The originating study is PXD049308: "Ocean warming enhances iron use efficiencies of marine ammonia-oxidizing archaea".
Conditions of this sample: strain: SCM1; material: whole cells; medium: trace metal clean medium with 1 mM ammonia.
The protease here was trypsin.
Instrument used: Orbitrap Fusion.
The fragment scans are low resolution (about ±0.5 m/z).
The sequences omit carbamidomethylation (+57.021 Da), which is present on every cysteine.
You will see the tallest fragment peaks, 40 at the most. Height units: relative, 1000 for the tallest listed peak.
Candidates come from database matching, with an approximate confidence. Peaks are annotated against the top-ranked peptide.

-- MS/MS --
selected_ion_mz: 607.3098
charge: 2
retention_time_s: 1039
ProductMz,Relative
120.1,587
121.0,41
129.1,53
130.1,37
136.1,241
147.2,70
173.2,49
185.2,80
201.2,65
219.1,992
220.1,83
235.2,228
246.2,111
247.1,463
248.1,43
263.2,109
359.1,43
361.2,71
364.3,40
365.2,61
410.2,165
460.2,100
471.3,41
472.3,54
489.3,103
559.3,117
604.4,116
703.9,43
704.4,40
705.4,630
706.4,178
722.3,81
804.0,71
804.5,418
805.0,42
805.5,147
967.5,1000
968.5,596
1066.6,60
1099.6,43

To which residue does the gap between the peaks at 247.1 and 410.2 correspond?
Taking the difference yields 163.1, in agreement with tyrosine (Y), residue mass 163.1.

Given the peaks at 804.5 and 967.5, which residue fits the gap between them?
Measured gap 163.0 versus residue mass 163.1: a match to tyrosine (Y).

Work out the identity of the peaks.
147.2	y_1
246.2	y_2
361.2	y_3
489.3	y_4
604.4	y_5
705.4	y_6
804.5	y_7
967.5	y_8
1066.6	y_9
247.1	b_2
410.2	b_3
129.1	y_1-H2O
471.3	y_4-H2O
472.3	y_4-NH3
219.1	a_2
136.1	imm. Y
706.4	y_6 M+1

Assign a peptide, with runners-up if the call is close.
FVYVTDQDVK
Confidence in the match: very strong

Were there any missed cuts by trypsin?
No, none.

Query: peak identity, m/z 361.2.
The signal at m/z 361.2 is annotated y_3: the last 3 residues (DVK), charge 1+.

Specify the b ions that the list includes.
b2 and b3.

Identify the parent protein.
Nitroreductase (Nmar_0360, A9A472), residues 48 to 57.